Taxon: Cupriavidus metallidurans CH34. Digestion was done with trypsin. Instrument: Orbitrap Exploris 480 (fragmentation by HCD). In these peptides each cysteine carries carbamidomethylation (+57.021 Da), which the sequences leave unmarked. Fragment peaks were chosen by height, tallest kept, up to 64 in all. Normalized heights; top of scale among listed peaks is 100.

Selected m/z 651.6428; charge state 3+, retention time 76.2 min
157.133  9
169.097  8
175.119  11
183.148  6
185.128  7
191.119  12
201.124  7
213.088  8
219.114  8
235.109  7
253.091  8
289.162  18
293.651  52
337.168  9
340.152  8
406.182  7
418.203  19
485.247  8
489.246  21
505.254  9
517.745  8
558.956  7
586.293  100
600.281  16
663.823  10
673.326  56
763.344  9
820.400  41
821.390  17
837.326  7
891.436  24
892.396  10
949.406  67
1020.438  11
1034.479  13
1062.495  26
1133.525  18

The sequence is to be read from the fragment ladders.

The precursor appears at m/z 651.6428 with charge 3+; its neutral mass is 1951.907 Da.

y series from the C-terminal end, starting value H2O + H+ (19.018):
y1 175.119: +156.101 = R
y? 289.162: +114.043 = a mass that would fit N, or G + G
y? 418.203: +129.041 = E
y? 489.246: +71.043 = A
y? 586.293: +97.047 = P
y? 673.326: +87.033 = S
y? 820.400: +147.074 = F
y? 891.436: +71.036 = A
Whole peptide (MH+) minus the last y ion: 1061.48 = an unread stretch

The b series is read from the N-terminus and starts from a proton (1.007):
b2 185.128: +184.121 = a gap that may be A + L/I (this step gives no order)
b4 485.247: +300.119 = a gap that may be H + Y, or N + W (this step gives no order)
b5 600.281: +115.034 = D
b6 763.344: +163.063 = Y
b7 892.396: +129.052 = E
b8 949.406: +57.010 = G
b9 1062.495: +113.089 = L/I
b10 1133.525: +71.030 = A

The steps fix (184.121 Da)(300.119 Da)DYEGLAFSPAE(114.043 Da)R, where a mass stands for residues that they leave open. L = Leu or Ile.

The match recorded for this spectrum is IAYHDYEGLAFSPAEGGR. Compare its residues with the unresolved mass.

184.121: IA, 184.121 by calculation
300.119: YH, 300.122 by calculation
114.043: GG, 114.043 by calculation
Whole peptide: calculated 1951.906 Da, measured 1951.907.

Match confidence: very strong, 99%
Labelled peaks:
- 586.29: y6
- 949.41: b8
- 673.33: y7
- 293.65: y6^2
- 820.40: y8
- 1062.50: b9
- 891.44: y9
- 489.25: y5
- 418.20: y4
- 1133.53: b10
- 289.16: y3
- 600.28: b5
- 191.12: internal AF-CO
- 175.12: y1
- 892.40: b7
- 763.34: b6
- 337.17: y7^2
- 157.13: a2
- 485.25: b4
- 253.09: internal HD
- 219.11: internal AF
- 169.10: internal PA
- 235.11: internal AY
- 185.13: b2